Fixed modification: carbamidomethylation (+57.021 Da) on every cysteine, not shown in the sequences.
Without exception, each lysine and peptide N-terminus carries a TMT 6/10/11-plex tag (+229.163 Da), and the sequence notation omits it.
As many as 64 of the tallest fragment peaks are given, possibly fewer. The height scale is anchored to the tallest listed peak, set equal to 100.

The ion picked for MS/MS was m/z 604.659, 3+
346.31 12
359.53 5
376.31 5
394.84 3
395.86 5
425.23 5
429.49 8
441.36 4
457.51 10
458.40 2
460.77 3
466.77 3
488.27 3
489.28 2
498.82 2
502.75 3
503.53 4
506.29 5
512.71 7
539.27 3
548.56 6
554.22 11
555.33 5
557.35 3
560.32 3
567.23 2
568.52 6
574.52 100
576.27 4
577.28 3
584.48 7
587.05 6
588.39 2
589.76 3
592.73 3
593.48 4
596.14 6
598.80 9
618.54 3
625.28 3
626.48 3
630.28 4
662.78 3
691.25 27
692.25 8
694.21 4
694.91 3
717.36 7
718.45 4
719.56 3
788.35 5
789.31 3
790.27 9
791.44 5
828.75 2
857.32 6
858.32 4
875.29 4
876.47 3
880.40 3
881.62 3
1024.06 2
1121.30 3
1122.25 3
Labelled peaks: 425.23 is y3, 554.22 is y4, 691.25 is y5, 346.31 is y5^2, 790.27 is y6, 512.71 is y8^2, 457.51 is b2, 717.36 is b4, 788.35 is b5, 576.27 is a3, 598.80 is prec-H2O^3, 458.40 is b2 13C, 555.33 is y4 13C, 692.25 is y5 13C, 718.45 is b4 13C, 789.31 is b5 13C, 791.44 is y6 13C
Potential peptides:
1) NIFLASFVHEYSR 99%
Calculated monoisotopic mass: 1810.9569 Da | Matched intensity: 33% | Bond coverage: 7 of 12 | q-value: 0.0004 | Taxon: Homo sapiens | Observed mass: 1810.955 Da | Order not fixed by the main ion series: N1-I2, F3-L4, S6-F7, Y11-R13

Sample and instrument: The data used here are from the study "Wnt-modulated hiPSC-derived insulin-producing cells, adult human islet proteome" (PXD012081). This sample is of Homo sapiens origin. Recorded for this sample: run type: fraction series; material: hiPSC-derived pancreatic endocrine cells and adult pancreatic islets (mixed in TMT pool); extract: basic pH reversed-phase peptide fraction. Enzymatic digestion was performed using trypsin. How were the spectra acquired? On Orbitrap Fusion, using CID. MS2 resolution: low (0.5 m/z tolerance).